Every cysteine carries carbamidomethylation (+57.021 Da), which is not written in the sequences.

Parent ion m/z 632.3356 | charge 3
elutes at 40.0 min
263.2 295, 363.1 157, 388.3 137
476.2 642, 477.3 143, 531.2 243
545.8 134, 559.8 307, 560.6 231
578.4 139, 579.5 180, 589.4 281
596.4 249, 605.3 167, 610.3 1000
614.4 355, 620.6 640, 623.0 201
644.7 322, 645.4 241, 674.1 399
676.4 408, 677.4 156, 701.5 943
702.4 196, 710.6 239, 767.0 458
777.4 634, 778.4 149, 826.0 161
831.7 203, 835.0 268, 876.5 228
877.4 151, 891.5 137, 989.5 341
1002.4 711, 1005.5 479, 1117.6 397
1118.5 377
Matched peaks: y3+ = 363.1; y4+ = 476.2; y4+ isotope = 477.3; b9++ = 559.8; y5+ = 589.4; b10++ = 610.3; y6+ = 676.4; y6+ isotope = 677.4; b12-H2O++ = 701.5; b12++ = 710.6; b13++ = 767.0; y7+ = 777.4; y7+ isotope = 778.4; y14-H2O++ = 826.0; b14++ = 831.7; y14++ = 835.0; y15++ = 891.5; y9+ or b8+ = 1005.5
Top candidate: LIEYEIEDITSIIESK (confident)
Mods: none
Monoisotopic mass: 1893.9823 Da
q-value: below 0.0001
Observed mass: 1893.985 Da

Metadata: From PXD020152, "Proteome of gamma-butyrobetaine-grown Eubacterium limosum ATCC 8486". This sample is of Eubacterium limosum origin. Recorded for this sample: strain: ATCC 8486; genome: CP019962.1; material: cells; treatment: gamma-butyrobetaine as growth substrate; dose: 50 mM; medium: defined anaerobic low salt medium. Protein cleavage by trypsin. Spectrometer: Orbitrap Fusion. Fragment masses are of low resolution, good to about 0.5 m/z.